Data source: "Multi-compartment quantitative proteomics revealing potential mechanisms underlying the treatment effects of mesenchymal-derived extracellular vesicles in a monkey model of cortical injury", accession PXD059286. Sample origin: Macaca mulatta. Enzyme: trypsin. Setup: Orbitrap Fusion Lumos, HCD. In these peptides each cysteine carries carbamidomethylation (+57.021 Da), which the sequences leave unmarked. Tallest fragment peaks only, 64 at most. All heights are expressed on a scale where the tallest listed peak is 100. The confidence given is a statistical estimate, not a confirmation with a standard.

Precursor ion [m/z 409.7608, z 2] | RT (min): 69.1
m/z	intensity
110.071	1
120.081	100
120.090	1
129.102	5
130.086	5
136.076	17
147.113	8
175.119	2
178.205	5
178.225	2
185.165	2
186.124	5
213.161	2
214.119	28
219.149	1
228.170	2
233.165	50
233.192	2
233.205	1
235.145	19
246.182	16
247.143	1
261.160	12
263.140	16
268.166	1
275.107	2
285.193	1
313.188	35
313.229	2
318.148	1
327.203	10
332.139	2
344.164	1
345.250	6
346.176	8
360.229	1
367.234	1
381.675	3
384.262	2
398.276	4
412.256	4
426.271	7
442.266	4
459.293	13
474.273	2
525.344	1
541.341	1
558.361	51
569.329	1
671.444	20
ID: FLVNVVK - 0.99
Mods: none; Formula: C40H67N9O9; Monoisotopic mass: 817.5062 Da; Precursor error: +1.1 ppm; Explained intensity: 80%; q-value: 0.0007; Neutral mass: 817.507 Da; Residues whose order the peaks leave open: none
Peak labels: 120.081 -> imm(F) | 129.102 -> y1-H2O | 130.086 -> y1-NH3 | 147.113 -> y1 | 185.165 -> int(LV-CO) | 186.124 -> int(VN-CO) | 213.161 -> int(LV) | 214.119 -> int(VN) | 228.170 -> y2-H2O | 233.165 -> a2 | 246.182 -> y2 | 261.160 -> b2 | 313.188 -> int(VNV) | 327.203 -> int(LVN) | 345.250 -> y3 | 360.229 -> b3 | 412.256 -> int(VNVV) | 426.271 -> int(LVNV) | 442.266 -> y4-NH3 | 459.293 -> y4 | 474.273 -> b4 | 541.341 -> y5-NH3 | 558.361 -> y5 | 671.444 -> y6